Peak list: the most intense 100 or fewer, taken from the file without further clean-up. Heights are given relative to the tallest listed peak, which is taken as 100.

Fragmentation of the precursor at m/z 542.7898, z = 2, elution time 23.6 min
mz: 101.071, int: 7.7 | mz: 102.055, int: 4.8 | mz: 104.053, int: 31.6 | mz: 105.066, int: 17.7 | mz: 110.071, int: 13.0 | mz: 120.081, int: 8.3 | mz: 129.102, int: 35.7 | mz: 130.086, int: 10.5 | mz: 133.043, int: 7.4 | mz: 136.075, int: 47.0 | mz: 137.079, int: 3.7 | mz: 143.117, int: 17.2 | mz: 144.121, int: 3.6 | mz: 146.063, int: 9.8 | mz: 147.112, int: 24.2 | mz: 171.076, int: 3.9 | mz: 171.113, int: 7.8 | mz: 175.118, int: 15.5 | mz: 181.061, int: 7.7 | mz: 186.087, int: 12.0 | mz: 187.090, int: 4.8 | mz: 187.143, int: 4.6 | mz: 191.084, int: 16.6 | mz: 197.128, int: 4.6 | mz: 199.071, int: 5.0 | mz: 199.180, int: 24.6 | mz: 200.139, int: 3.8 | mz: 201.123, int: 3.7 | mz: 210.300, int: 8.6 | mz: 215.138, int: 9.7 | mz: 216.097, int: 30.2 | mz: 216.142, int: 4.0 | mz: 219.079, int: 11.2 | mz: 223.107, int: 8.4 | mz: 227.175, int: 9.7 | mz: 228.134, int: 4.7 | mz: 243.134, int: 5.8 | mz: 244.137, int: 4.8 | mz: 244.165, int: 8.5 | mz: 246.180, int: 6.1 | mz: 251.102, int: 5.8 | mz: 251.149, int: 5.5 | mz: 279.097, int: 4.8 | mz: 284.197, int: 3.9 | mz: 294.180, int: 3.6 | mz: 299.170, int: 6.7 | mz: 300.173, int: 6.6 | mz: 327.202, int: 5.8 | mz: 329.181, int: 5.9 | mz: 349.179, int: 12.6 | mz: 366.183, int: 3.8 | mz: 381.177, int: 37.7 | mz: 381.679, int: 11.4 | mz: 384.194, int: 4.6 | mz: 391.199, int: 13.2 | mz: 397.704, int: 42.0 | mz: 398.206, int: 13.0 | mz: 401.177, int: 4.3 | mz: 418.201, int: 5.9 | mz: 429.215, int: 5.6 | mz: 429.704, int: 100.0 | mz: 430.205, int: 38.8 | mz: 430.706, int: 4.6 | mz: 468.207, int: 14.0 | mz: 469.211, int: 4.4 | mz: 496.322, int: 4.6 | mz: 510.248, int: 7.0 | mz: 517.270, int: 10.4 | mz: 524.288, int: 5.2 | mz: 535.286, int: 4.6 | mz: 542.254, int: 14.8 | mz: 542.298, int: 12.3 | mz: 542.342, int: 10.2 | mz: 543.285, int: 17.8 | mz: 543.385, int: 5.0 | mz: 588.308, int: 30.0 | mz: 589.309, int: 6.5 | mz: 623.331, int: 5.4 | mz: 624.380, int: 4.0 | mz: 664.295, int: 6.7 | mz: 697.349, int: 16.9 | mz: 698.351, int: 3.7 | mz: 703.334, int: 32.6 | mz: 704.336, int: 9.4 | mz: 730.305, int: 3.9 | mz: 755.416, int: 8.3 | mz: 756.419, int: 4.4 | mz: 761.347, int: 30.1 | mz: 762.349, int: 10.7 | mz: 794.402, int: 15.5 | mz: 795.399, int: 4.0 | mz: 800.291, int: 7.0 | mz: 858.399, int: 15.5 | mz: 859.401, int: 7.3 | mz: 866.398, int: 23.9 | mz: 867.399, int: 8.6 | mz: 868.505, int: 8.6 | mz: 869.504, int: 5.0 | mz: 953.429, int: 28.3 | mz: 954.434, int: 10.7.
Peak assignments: 102.055 -> immonium E, 104.053 -> immonium M, 129.102 -> y1-H2O, 130.086 -> y1-NH3, 147.112 -> y1, 199.180 -> a2, 227.175 -> b2, 327.202 -> y3-CH4SO, 349.179 -> y7-CH4SO++, 381.177 -> y7++, 381.679 -> y7++ isotope, 391.199 -> y3, 397.704 -> y8-CH4SO++, 398.206 -> y8-CH4SO++ isotope, 429.704 -> y8++, 430.205 -> y8++ isotope, 430.706 -> y8++ 2nd isotope, 468.207 -> int. PPGSE, 469.211 -> int. PPGSE isotope, 664.295 -> y6, 697.349 -> y7-CH4SO, 698.351 -> y7-CH4SO isotope, 761.347 -> y7, 762.349 -> y7 isotope, 794.402 -> y8-CH4SO, 795.399 -> y8-CH4SO isotope, 858.399 -> y8, 859.401 -> y8 isotope
Proposed peptide: LLPPGSEPM(+15.99)K
Estimated confidence: 0.99
PTMs: oxidation on M9 | Theoretical neutral mass: 1083.5634 Da | Intensity explained: 45% | Backbone bonds with an ion: 5 of 9 | Source protein: Nascent polypeptide-associated complex subunit alpha, muscle-specific form-like isoform X1 (LOC116289450, A0A6P8H9N4) | Observed mass: 1083.565 Da | Residues whose order the peaks leave open: G5-E7, P8-M9
Probable second peptide in the scan: MSYDAVNER, 2+, precursor 542.74. Ions: 175.118 -> y1, 219.079 -> b2, 418.201 -> y3, 517.270 -> y4, 588.308 -> y5, 703.334 -> y6, 866.398 -> y7, 953.429 -> y8

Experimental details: Species sampled: Actinia fragacea. Conditions of this sample: material: nematocysts; extract: SDT buffer protein extract, trypsin digest. The digest was prepared with trypsin. Note that the instrument was Q Exactive HF.